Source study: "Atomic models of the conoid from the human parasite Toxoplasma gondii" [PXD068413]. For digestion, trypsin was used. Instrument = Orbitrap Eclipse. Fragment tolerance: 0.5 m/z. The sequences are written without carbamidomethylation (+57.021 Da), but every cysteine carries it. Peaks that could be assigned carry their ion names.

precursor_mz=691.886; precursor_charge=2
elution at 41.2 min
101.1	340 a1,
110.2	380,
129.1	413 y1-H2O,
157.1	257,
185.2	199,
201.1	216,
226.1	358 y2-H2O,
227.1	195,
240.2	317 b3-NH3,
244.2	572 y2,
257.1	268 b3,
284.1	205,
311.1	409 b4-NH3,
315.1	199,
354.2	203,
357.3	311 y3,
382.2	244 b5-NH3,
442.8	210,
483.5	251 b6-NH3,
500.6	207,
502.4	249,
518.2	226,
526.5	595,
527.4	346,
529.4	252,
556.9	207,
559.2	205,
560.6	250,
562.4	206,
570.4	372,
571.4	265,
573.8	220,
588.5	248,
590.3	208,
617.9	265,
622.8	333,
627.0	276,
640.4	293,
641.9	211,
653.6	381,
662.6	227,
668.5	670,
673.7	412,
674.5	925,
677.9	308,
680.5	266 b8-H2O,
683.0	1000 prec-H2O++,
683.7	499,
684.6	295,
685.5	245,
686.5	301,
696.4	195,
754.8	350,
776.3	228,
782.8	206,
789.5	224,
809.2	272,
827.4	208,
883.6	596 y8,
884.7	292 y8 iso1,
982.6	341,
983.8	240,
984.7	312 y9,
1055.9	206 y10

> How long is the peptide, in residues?
Residue count: 14.

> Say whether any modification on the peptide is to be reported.
No, none to report.

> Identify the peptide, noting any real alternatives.
QGAAATPTQSLLPK - very strong, 99%

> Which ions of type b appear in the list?
b3.

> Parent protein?
Kinesin motor domain-containing protein (TGME49_267370, S8EYX5), residues 2351 to 2364.

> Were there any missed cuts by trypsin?
No.

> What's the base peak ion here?
The annotation at m/z 683.0 is prec-H2O++, which stands for the whole peptide after loss of water.